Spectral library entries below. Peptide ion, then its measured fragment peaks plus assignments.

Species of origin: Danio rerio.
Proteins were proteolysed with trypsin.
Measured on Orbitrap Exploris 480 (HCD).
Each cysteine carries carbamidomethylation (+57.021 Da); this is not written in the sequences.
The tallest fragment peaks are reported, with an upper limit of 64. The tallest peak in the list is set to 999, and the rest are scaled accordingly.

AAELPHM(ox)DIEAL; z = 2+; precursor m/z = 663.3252
110.072 [73] H immonium
115.087 [548] a2
120.081 [115]
132.102 [999] y1
136.076 [116]
143.082 [797] b2
155.082 [100]
157.134 [168]
173.093 [72] internal AE-CO
183.077 [79] internal AE-H2O
185.129 [81] y2-H2O
187.109 [88]
201.087 [230] internal AE
201.124 [82]
203.139 [717] y2
215.140 [142] internal EL-CO
235.120 [122] internal PH
243.135 [114] internal EL
272.125 [784] b3
272.160 [79]
284.125 [75]
314.171 [93] y3-H2O
320.090 [125]
382.157 [84] internal PHM(ox)
385.210 [156] b4
403.698 [76]
419.166 [81]
426.695 [73]
433.182 [82]
441.196 [143] b8^2
448.219 [77]
474.732 [72]
483.741 [215]
497.182 [326] internal PHM(ox)D
549.294 [144]
562.252 [83] b10^2
582.273 [346]
610.264 [292] internal PHM(ox)DI
619.313 [70] b6
645.310 [68]
675.302 [202]
711.317 [93]
721.297 [135]
739.308 [673] internal PHM(ox)DIE
792.372 [67]
810.343 [382]
817.385 [138] b8-CH4SO
824.396 [155]
834.389 [76]
852.392 [218]
877.434 [117]
881.386 [464] b8
923.438 [142] y8-H2O
930.468 [146] b9-CH4SO
941.447 [187] y8
966.474 [116] a9
981.436 [118]
994.469 [375] b9
1052.468 [106]
1059.518 [280] b10-CH4SO
1060.507 [90]
1123.510 [508] b10
1130.539 [106]
1194.557 [139] b11
Probability correct: 99%

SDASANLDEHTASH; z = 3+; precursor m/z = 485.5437
110.071 [350] H immonium
115.050 [122]
127.050 [83]
129.102 [687]
130.087 [87]
131.082 [212]
136.076 [236]
147.113 [160]
156.077 [321] y1
157.061 [321]
157.134 [184]
159.077 [163]
169.134 [621]
172.072 [78]
175.072 [261] a2
184.170 [251]
185.128 [93]
186.087 [101]
187.108 [75]
200.140 [70]
203.067 [401] b2
217.137 [871]
228.135 [65]
243.108 [67] y2
244.166 [241]
245.132 [173]
249.160 [164]
256.093 [65] b3-H2O
258.109 [93]
274.103 [98] b3
350.687 [77]
368.153 [71]
386.163 [116]
415.195 [99] y4
419.676 [118]
440.214 [83]
452.216 [117]
455.208 [72] y8^2
457.243 [106]
504.292 [86]
512.230 [98] y9^2
547.746 [82] y10^2
552.252 [94] y5
560.268 [97]
565.232 [79]
567.245 [74]
591.263 [91] y11^2
613.344 [102]
624.266 [246]
661.316 [520]
676.263 [142]
681.294 [106] y6
693.289 [161]
700.361 [104]
725.314 [999]
728.399 [74]
735.303 [81]
787.395 [89]
792.356 [151]
796.323 [219] y7
838.347 [130]
856.353 [406]
909.409 [86] y8
1023.456 [80] y9
Probability correct: 99%

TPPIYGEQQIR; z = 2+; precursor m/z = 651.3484
120.081 [55]
122.625 [34]
122.736 [38]
129.102 [100]
133.043 [31]
136.076 [122] Y immonium
144.081 [34]
147.077 [42]
149.045 [51]
153.102 [34]
155.082 [41]
167.056 [40]
171.113 [570] a2
175.119 [37] y1
183.149 [243] internal PI-CO
197.129 [47]
199.108 [198] b2
211.144 [107] internal PI
213.124 [47]
215.139 [451]
216.099 [37]
221.085 [69]
225.044 [57]
228.135 [63]
229.117 [31]
235.145 [42]
239.095 [65]
243.135 [57]
244.092 [130]
263.104 [34]
263.140 [71]
278.151 [45] b3-H2O
279.135 [72]
280.095 [41]
280.133 [59]
293.114 [95]
296.162 [73] b3
334.177 [39] internal IYG
341.019 [89]
342.020 [104]
355.071 [121]
359.029 [262]
364.151 [35]
381.250 [37]
392.180 [73]
410.313 [56]
411.262 [188]
421.283 [62]
429.088 [48]
430.091 [119]
438.309 [176]
463.220 [32] internal IYGE
544.320 [55] y4
552.295 [125] y9^2
600.823 [445] y10^2
601.324 [480] y10^2+i
634.166 [38]
673.363 [32] y5
730.384 [229] y6
893.448 [471] y7
946.438 [83]
1006.536 [149] y8
1087.545 [34]
1103.585 [999] y9
Probability correct: 99%